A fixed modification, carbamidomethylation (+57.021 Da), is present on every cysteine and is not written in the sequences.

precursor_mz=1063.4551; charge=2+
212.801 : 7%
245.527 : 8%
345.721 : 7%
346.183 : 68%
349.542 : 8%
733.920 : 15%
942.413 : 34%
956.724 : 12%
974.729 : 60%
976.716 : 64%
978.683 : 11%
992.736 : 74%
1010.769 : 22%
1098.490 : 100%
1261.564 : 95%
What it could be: {"SENNCFLYGVFNGYDGNR": 0.60}
Peak labels: y3 (346.183), y8 (942.413), y10 (1098.490), y11 (1261.564)

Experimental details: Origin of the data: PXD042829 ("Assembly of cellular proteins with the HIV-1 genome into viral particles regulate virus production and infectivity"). Origin (species): Homo sapiens. Sample details: strain: SupT1; material: Flag immunoprecipitate from cell lysate. The protein sample was treated with trypsin for digestion. Note that the instrument was Q Exactive. Multiply charged fragments may be listed at their singly charged m/z, since the data were charge-deconvoluted.